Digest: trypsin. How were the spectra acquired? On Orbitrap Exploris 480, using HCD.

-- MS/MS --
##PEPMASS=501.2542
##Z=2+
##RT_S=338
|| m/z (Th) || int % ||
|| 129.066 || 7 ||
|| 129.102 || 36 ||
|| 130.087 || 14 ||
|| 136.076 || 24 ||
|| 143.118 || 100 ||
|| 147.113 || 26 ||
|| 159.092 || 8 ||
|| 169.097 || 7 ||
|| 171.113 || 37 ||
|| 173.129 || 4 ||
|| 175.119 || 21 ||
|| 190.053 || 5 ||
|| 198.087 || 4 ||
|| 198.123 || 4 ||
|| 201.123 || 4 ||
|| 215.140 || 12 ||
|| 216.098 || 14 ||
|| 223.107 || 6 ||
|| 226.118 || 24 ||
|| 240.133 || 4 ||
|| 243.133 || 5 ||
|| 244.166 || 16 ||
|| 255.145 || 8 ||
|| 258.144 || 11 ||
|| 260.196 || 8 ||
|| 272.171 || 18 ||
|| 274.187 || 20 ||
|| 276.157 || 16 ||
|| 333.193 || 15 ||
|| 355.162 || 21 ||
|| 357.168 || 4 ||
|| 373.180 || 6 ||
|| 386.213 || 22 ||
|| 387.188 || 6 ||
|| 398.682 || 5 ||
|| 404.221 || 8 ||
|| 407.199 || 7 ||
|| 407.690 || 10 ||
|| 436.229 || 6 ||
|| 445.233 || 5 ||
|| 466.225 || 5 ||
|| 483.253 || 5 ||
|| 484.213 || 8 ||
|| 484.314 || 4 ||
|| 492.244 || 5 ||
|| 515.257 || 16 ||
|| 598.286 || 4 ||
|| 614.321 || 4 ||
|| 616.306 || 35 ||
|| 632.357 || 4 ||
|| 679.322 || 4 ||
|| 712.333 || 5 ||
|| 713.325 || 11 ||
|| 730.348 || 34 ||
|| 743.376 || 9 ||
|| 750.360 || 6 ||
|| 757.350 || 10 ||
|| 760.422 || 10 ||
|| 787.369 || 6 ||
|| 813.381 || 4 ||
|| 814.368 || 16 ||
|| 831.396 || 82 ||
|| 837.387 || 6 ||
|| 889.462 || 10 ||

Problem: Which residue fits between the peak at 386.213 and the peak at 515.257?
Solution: The gap amounts to 129.044; the matching residue is glutamate (E) at residue mass 129.043.

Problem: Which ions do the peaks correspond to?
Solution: 143.118: a(2) | 831.396: y(7) | 171.113: b(2) | 386.213: y(3) | 175.119: y(1) | 272.171: y(2) | 515.257: y(4) | 244.166: a(3) | 814.368: y(7)-17 | 216.098: internal TN | 713.325: y(6)-17 | 407.690: y(7)-17^2 | 255.145: y(2)-17 | 407.199: y(7)-18^2 | 492.244: p-18^2 | 712.333: b(7)-18 | 813.381: y(7)-18 | 357.168: y(6)-17^2 | 201.123: internal VT | 198.087: internal TN-18 | 598.286: b(6)-18 | 173.129: internal VT-28

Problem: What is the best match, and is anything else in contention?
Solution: AVTNTENPR
Assignment confidence: firm
Close rivals: none found

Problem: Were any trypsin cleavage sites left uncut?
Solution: Count: 0.